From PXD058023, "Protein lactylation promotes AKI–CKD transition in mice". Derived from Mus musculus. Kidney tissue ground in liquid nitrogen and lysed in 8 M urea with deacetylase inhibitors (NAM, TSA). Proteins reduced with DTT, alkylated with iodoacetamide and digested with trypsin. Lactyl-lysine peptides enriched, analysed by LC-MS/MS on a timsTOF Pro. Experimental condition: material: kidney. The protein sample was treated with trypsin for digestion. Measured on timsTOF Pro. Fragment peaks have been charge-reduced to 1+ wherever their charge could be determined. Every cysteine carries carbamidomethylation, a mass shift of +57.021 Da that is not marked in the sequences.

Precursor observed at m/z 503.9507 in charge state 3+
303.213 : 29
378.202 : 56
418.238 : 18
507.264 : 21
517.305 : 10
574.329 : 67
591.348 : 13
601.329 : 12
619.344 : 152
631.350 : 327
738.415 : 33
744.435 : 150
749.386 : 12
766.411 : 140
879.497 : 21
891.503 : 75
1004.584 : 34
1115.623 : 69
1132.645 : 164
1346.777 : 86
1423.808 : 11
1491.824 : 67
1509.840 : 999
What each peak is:
mz,ion
1509.840,prec
631.350,y6
1132.645,y10
619.344,b4
744.435,y7
766.411,b5
1346.777,y11
891.503,y8
1115.623,y10-NH3
574.329,y5
378.202,b2
1004.584,y9
738.415,a5
303.213,y2
879.497,b6
418.238,y3
591.348,a4
749.386,b5-NH3
601.329,b4-H2O
517.305,y4
Proposed sequence: YK(+86.04)QIFLGGVDKR
Conf.: moderate